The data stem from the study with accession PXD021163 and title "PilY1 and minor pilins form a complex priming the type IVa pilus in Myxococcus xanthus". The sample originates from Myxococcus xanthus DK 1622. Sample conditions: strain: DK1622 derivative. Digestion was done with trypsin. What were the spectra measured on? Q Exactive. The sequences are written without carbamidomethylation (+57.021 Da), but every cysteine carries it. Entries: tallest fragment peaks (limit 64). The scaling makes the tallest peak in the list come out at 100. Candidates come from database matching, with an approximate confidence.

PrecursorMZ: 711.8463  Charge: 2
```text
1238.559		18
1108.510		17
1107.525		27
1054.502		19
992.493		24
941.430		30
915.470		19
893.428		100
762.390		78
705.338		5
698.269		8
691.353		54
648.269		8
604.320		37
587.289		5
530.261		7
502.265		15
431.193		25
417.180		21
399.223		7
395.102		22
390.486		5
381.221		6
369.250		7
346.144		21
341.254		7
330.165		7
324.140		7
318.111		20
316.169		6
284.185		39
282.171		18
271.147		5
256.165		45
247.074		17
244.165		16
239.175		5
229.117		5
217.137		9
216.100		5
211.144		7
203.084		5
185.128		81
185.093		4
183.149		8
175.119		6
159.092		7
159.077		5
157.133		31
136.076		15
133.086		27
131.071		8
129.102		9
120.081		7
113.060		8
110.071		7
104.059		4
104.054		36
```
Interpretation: LAMDVMASPAFGGR
Estimated probability: 99%
Modified residues: none; Calculated monoisotopic mass: 1421.6795 Da; Bonds covered: 8 of 13; Protein: Uncharacterized protein (MXAN_7088, Q1CWM2); Position in protein: 61-74; Species: Myxococcus xanthus
Peak assignments: 104.054 (M immonium); 120.081 (F immonium); 157.133 (a_2); 159.077 (int. AS); 175.119 (y_1); 185.093 (int. SP); 185.128 (b_2); 203.084 (int. AM); 247.074 (int. MD); 316.169 (b_3); 318.111 (int. AMD); 346.144 (int. MDV); 417.180 (int. AMDV); 431.193 (b_4); 530.261 (b_5); 587.289 (y_6-17); 604.320 (y_6); 691.353 (y_7); 762.390 (y_8); 893.428 (y_9); 992.493 (y_10); 1107.525 (y_11); 1238.559 (y_12)